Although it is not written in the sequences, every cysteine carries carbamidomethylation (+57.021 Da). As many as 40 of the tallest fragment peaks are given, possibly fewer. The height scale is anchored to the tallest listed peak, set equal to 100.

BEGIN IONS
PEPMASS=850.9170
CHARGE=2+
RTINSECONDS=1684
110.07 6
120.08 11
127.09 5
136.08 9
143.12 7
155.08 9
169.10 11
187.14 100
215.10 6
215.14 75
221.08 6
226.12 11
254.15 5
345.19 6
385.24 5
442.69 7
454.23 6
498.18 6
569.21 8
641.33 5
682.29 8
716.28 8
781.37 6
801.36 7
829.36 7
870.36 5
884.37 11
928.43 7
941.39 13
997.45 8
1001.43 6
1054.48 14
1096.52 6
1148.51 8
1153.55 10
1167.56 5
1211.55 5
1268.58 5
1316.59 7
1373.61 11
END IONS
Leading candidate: TLLGPAFAECHALVDS
Confidence: near certain, 99%
Also possible: none
Calculated monoisotopic mass: 1699.8240 Da | Bond coverage: 8 of 15 | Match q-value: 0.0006 | Source protein: Mucin-5B (MUC5B, Q9HC84) | Protein positions: 265-280 | Organism: Homo sapiens | Observed mass: 1699.819 Da | Stretches of unproven order: T1-L2, P5-A6, A8-E9, H11-V14, D15-S16
Fragment annotation: 187.14 (a(2)); 215.14 (b(2)); 120.08 (imm. F); 169.10 (int. PA); 1373.61 (y(13)); 226.12 (int. GPA); 155.08 (int. GP); 1148.51 (y(10)); 801.36 (y(7)); 1316.59 (y(12)); 498.18 (int. AECH); 221.08 (y(2)); 110.07 (imm. H); 1001.43 (y(9)); 215.10 (int. VD); 641.33 (y(6)); 127.09 (int. GP-28); 385.24 (b(4))

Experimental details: The sample was prepared from Homo sapiens. Sample details: material: sputum. Protease for the digest: trypsin. Acquired on Q Exactive HF.